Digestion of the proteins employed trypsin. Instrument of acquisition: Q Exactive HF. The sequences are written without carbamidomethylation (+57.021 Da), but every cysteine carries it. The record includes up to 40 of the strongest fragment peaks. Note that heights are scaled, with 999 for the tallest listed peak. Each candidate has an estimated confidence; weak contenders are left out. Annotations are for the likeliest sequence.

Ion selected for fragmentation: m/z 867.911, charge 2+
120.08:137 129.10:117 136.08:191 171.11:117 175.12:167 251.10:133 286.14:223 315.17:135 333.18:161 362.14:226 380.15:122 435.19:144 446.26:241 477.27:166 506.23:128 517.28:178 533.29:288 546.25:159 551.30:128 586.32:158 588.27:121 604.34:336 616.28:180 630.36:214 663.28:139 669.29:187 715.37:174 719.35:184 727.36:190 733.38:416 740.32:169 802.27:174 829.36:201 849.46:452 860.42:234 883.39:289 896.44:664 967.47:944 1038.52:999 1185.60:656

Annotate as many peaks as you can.
imm(F) at 120.08, y1-H2O+ at 129.10, imm(Y) at 136.08, b2+ at 171.11, b3+ at 286.14, y3-H2O+ at 315.17, y3+ at 333.18, int(DYT-H2O) at 362.14, int(DYT) at 380.15, int(AAYE) at 435.19, y4+ at 446.26, y5+ at 533.29, y6-H2O+ at 586.32, y6+ at 604.34, y7-H2O+ at 715.37, y7+ at 733.38, y8+ at 896.44, y9+ at 967.47, y10+ at 1038.52, y11+ at 1185.60

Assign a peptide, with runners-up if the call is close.
AVDYTFAAYEASIEGK - fairly high, 90%

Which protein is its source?
Uncharacterized protein (BN1205_007050, B6KTZ2, Toxoplasma gondii), residues 1057 to 1072.

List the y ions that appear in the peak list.
y3, y4, y5, y6, y7, y8, y9, y10 and y11.

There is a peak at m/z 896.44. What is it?
Ion y8+ is the peak at m/z 896.44: the last 8 residues (YEASIEGK), charge 1+.